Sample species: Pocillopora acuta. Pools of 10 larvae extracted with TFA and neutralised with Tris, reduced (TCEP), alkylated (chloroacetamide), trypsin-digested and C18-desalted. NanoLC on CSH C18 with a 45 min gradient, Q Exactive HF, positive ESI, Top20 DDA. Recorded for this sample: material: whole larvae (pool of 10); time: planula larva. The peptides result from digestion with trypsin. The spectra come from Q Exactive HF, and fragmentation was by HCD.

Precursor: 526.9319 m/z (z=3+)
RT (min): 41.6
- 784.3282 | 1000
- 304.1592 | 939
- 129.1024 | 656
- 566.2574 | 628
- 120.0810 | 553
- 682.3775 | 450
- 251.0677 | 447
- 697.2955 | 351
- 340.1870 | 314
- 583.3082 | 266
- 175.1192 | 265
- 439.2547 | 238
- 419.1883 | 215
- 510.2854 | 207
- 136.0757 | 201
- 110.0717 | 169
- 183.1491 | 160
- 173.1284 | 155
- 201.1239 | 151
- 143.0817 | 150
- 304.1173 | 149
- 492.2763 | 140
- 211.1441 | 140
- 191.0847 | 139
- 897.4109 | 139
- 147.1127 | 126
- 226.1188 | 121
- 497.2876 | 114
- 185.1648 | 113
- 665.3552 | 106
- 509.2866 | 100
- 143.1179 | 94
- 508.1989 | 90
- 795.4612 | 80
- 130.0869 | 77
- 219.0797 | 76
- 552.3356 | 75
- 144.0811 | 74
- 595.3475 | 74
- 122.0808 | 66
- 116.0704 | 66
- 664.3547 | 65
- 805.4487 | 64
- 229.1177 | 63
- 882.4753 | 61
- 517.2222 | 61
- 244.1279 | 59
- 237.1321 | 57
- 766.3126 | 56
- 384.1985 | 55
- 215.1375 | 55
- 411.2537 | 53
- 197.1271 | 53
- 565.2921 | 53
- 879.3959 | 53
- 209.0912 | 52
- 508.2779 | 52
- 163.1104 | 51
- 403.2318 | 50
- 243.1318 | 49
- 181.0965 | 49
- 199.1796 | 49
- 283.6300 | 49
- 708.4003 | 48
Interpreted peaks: 175.12 -> y1, 304.16 -> y2, 419.19 -> y3, 566.26 -> y4, 283.63 -> y4²⁺, 697.30 -> y5, 784.33 -> y6, 897.41 -> y7, 244.13 -> b2, 583.31 -> b5, 682.38 -> b6, 795.46 -> b7, 766.31 -> y6-H2O, 879.40 -> y7-H2O, 226.12 -> b2-H2O, 565.29 -> b5-H2O, 665.36 -> b6-NH3, 173.13 -> internal-LS-CO, 183.15 -> internal-PL-CO, 191.08 -> internal-SM-CO, 201.12 -> internal-LS, 211.14 -> internal-PL, 215.14 -> internal-LE-CO, 219.08 -> internal-SM, 229.12 -> internal-EV, 243.13 -> internal-LE, 340.19 -> internal-PLE, 439.25 -> internal-PLEV, 552.34 -> internal-PLEVL, 120.08 -> immonium F
Rank 1: DKPLEVLSMFDER (prob. 98%)
PTMs: none
Chemical formula: C69H111N17O23S
Calculated mass: 1577.7759 Da
Cleavages seen: 9 of 12
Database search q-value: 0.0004
Measured neutral mass: 1577.774 Da